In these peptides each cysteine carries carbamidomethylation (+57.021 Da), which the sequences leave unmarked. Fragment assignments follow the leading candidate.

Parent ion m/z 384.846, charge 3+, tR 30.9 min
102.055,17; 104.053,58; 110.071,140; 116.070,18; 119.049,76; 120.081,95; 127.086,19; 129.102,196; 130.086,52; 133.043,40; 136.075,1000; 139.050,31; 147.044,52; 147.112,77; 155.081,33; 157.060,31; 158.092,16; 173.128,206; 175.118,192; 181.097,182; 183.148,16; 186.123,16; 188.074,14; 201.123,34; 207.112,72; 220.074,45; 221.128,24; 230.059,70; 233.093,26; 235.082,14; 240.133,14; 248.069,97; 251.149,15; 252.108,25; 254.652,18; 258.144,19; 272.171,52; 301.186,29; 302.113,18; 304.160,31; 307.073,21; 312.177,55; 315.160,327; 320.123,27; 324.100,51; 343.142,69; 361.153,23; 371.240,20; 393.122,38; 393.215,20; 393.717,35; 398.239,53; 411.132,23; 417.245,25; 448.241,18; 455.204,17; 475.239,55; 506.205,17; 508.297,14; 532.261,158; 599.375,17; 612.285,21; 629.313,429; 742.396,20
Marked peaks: y1 +R (175.12), y2 +H (312.18), y3 +Y (475.24), y4 +G (532.26), y5 +P (629.31), y5(2+) (315.16), y6 +I (742.40), b2 +YC (324.10), b3 +S (411.13), y1-17 (158.09), y5-17 (612.29), b3-18 (393.12), b4-18 (506.21), int PG-28 (127.09), int PG (155.08), int SI-28 (173.13), int SI (201.12), int CS-28 (220.07), int CS-18 (230.06), int CS (248.07), int CSI-18 (343.14), int CSI (361.15), int PGYH (455.20), immonium H (110.07), immonium C(cam) (133.04), immonium Y (136.08)
Interpretation: YCSIPGYHR, probability 99%
Mods: only the fixed ones
Formula: C51H73N15O14S
Calculated monoisotopic mass: 1151.5182 Da
Matched intensity: 68%
Bond coverage: 7 of 8
Protein's organism: Homo sapiens
Order not fixed by the main ion series: Y1-C2

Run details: Sampled organism(s): Homo sapiens. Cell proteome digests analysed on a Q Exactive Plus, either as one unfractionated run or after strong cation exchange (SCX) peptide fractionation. Sample conditions: method: strong cation exchange fractionation; extract: strong cation exchange peptide fraction; fraction: SCX fraction X. Cleaved with trypsin. The data were collected using HCD fragmentation.